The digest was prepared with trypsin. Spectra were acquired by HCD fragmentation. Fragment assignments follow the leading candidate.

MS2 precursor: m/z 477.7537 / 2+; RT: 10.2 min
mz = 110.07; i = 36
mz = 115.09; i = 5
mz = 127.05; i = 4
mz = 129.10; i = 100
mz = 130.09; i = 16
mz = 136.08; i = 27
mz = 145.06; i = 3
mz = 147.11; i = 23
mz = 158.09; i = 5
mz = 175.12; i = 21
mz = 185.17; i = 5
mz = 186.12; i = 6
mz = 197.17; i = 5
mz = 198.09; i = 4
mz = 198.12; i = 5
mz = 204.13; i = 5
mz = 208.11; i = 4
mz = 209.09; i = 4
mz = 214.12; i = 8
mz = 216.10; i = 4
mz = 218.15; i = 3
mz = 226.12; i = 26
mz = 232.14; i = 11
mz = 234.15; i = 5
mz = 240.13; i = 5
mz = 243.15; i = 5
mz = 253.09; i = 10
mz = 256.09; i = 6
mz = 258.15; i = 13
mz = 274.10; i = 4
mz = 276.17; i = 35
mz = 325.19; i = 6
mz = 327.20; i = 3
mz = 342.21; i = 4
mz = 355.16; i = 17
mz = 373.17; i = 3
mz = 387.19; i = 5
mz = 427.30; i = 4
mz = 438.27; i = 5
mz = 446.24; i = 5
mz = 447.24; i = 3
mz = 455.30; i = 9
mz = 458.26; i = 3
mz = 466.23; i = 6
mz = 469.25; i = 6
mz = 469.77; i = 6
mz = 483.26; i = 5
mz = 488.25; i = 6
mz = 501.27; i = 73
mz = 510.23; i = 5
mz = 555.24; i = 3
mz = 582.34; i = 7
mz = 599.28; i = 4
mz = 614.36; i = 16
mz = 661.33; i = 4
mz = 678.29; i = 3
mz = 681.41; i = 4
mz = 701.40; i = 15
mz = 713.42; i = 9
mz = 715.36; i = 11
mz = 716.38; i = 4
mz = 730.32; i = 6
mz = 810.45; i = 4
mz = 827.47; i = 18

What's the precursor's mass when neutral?
First m/z − 1.00728, then × 2: 953.493 Da.

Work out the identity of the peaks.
{"y1-H2O": 129.10, "H immonium": 110.07, "y1": 147.11, "b4-H2O": 355.16, "y1-NH3": 130.09, "y3-NH3": 258.15, "y6": 582.34, "y5": 469.25, "y2-H2O": 186.12, "b3-H2O": 256.09, "y2": 204.13, "y8": 810.45, "b2-H2O": 127.05, "y7": 681.41, "b3": 274.10, "b2": 145.06, "b4": 373.17}

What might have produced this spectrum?
GSEVLGHAGK
Estimated confidence: 99%

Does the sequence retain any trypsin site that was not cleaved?
None present.

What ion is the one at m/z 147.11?
That peak, m/z 147.11, is y1: the last residue (K), charge 1+.

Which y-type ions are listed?
y1, y2, y5, y6, y7 and y8.

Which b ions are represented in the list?
b2, b3 and b4.